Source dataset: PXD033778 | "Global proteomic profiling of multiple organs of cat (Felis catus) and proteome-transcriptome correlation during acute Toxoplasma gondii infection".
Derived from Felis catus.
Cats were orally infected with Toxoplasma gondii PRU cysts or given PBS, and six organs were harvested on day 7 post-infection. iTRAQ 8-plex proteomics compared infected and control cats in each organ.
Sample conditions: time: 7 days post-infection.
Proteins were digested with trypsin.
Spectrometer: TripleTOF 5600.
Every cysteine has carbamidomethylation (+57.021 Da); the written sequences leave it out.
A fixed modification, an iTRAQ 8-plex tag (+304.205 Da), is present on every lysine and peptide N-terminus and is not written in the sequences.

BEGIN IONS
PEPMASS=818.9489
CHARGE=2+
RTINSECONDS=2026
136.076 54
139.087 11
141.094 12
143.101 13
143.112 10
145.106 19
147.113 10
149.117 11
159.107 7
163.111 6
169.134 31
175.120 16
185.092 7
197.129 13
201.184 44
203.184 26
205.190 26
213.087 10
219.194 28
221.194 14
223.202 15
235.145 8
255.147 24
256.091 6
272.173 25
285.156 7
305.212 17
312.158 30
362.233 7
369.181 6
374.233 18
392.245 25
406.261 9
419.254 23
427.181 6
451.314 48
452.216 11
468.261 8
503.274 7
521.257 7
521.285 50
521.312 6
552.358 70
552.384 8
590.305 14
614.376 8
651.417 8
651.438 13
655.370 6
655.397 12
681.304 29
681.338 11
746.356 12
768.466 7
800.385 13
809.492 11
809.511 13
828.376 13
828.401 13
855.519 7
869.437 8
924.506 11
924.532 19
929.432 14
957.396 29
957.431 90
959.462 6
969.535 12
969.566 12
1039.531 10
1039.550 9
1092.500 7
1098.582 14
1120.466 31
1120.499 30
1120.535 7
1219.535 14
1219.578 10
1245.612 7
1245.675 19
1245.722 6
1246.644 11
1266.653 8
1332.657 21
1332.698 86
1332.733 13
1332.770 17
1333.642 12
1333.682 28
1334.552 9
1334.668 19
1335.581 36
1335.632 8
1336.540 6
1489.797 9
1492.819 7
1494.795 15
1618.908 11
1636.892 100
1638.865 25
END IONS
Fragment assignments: y1 at 175.120 | y2 at 272.173 | y6 at 655.397 | y7 at 768.466 | y8 at 855.519 | y9 at 969.535 | y10 at 1098.582 | y11 at 1245.675 | b1 at 392.245 | b5 at 869.437 | b7 at 1039.531 | b9 at 1266.653 | y2-NH3 at 255.147 | y4-NH3 at 468.261 | y8-H2O^2 at 419.254 | b2-H2O at 521.312 | parent at 1636.892 | tag ion at 305.212
Potential peptides:
#1 SFENSLGINVPR | 90%
Mods: only the fixed ones; Calculated monoisotopic mass: 1635.8887 Da; Mass error: -3.3 ppm; Explained intensity: 19%; Cleavages seen: 10 of 11; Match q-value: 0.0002; Protein: UTP--glucose-1-phosphate uridylyltransferase (UGP2, A0ABI7VS35); Residues the ladder does not order: I8-N9